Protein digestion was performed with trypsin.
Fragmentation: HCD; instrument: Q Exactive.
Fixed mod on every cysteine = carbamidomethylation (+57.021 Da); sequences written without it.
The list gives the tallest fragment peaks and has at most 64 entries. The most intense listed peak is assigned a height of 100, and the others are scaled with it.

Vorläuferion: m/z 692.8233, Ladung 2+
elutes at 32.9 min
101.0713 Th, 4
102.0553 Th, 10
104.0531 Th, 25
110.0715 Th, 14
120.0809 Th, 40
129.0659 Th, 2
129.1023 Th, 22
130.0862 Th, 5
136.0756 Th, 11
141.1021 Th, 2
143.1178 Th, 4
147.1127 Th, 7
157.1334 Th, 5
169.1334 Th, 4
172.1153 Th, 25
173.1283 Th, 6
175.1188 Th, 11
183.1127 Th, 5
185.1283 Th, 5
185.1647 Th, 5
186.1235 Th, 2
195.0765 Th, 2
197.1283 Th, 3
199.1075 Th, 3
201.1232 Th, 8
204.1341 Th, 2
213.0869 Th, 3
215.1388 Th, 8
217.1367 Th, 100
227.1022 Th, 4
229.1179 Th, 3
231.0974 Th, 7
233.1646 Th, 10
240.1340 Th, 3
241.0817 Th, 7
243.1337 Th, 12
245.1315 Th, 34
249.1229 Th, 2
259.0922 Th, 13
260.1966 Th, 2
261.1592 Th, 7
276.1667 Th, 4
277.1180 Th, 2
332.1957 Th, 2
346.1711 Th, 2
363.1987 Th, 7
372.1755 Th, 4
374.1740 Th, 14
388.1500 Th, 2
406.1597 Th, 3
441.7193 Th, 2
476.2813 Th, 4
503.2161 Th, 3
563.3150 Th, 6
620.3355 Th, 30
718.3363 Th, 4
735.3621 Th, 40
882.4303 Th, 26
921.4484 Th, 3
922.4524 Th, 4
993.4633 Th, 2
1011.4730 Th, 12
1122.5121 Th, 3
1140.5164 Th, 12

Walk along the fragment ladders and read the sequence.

Taking the precursor at m/z 692.8233 with its charge of 2+, we get a neutral mass of 1383.632 Da.

y ladder (C-terminus first), start = water + proton (19.018):
y1 175.1188: +156.1010 = R
y2 276.1667: +101.0479 = T
y3 363.1987: +87.0320 = S
y4 476.2813: +113.0826 = L/I
y5 563.3150: +87.0337 = S
y6 620.3355: +57.0205 = G
y7 735.3621: +115.0266 = perhaps D
y8 882.4303: +147.0682 = F
y9 1011.4730: +129.0427 = E
y10 1140.5164: +129.0434 = E
How far from the last y ion to MH+? 244.12 = a gap, perhaps F + P, or L/I + M

b ladder, starting at 1.007 for a proton, read from the N-terminus:
b2 245.1315: +244.1242 = a gap, perhaps F + P, or L/I + M
b3 374.1740: +129.0425 = E
b4 503.2161: +129.0421 = E

So far the sequence reads <gap 244.1242>EEF<gap 115.0266>GSLSTR, with masses in place of the unread parts. L = Leu or Ile.

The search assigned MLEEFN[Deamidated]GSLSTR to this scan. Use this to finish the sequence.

ML accounts for the 244.1242 gap (calc. 244.125).
N[Deamidated] accounts for the 115.0266 gap (calc. 115.027).
The whole peptide comes to 1383.634 Da, against 1383.632 measured.

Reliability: near certain, 99%
Interpreted peaks:
102.0553 → Imm-E
104.0531 → Imm-M
120.0809 → Imm-F
173.1283 → internal SL-CO
175.1188 → y1
183.1127 → internal SL-H2O
201.1232 → internal SL
215.1388 → internal LE-CO
217.1367 → a2
231.0974 → internal EE-CO
241.0817 → internal EE-H2O
243.1337 → internal LE
245.1315 → b2
249.1229 → internal EF-CO
259.0922 → internal EE
276.1667 → y2
277.1180 → internal EF
346.1711 → y3-NH3
363.1987 → y3
372.1755 → internal LEE
374.1740 → b3
388.1500 → internal EEF-H2O
406.1597 → internal EEF
441.7193 → y8(2+)
476.2813 → y4
503.2161 → b4
563.3150 → y5
620.3355 → y6
718.3363 → y7-NH3
735.3621 → y7
882.4303 → y8
993.4633 → y9-H2O
1011.4730 → y9
1122.5121 → y10-H2O
1140.5164 → y10